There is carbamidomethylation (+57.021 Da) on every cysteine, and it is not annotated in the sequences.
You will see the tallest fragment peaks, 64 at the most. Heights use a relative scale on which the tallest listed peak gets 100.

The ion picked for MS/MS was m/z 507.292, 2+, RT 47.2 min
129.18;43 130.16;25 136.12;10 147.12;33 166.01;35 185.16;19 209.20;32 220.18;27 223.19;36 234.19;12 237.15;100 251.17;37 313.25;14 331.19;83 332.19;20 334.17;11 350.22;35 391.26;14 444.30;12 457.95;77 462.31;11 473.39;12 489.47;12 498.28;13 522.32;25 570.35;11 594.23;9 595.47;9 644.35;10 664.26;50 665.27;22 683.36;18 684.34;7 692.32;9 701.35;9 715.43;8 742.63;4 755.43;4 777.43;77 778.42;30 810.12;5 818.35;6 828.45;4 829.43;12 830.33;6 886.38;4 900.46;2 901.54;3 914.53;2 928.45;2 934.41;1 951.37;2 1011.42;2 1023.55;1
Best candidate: VHIGYLPSK - high, 99%
Modifications: none
Molecular formula: C48H76N12O12
Calculated mass: 1012.5706 Da
Matched intensity: 63%
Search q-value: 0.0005
Organism: Danio rerio
Observed mass: 1012.569 Da
Residues the ladder does not order: G4-Y5
Annotated peaks: 129.18 -> y1-H2O+ | 136.12 -> Imm-Y | 147.12 -> y1+ | 209.20 -> a2+ | 234.19 -> y2+ | 237.15 -> b2+ | 313.25 -> y3-H2O+ | 331.19 -> y3+ | 350.22 -> b3+ | 444.30 -> y4+ | 457.95 -> y8++ | 498.28 -> p-H2O++ | 570.35 -> b5+ | 664.26 -> y6+ | 665.27 -> y6+ iso1 | 683.36 -> b6+ | 684.34 -> b6+ iso1 | 777.43 -> y7+ | 778.42 -> y7+ iso1 | 914.53 -> y8+

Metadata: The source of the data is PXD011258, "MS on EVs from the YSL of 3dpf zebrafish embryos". The origin of the sample is Danio rerio. The sample: material: extracellular vesicles. For digestion, trypsin was used. For these measurements the instrument was LTQ Orbitrap and fragmentation was done by HCD. The fragment scans are low resolution (about ±0.5 m/z).